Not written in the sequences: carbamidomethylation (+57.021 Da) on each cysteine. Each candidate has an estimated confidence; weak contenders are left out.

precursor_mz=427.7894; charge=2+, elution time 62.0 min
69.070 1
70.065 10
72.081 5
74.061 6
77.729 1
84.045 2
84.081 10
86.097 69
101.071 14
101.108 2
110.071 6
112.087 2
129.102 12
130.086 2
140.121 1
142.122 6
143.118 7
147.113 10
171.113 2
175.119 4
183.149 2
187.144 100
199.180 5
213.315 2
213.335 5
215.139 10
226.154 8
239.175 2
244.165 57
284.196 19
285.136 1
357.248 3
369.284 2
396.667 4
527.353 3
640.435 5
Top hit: TIIGLLPK
Match probability: 98%
Other candidates: none close
Modifications: none
Molecular formula: C41H75N9O10
Calculated mass: 853.5637 Da
Share of listed intensity explained: 84%
Backbone bonds with an ion: 5 of 7
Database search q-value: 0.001
Peak annotations: P immonium (70.065), a1 (74.061), K-NH3 immonium (84.081), L/I immonium (86.097), K immonium (101.108), y1-H2O (129.102), y1-NH3 (130.086), int. IG-CO (143.118), y1 (147.113), int. IG (171.113), a2 (187.144), b2 (215.139), y2-H2O (226.154), y2 (244.165), int. IIG (284.196), y3 (357.248), y5 (527.353), y6 (640.435)

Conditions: The biological source of the sample is Hyphomicrobium sp. MC8b. Conditions of this sample: strain: MC8b; material: cells; medium: mineral minimal medium; time: exponential phase; genome: PRJEB40967. The peptides come from proteins digested with trypsin. MS used: Q Exactive HF.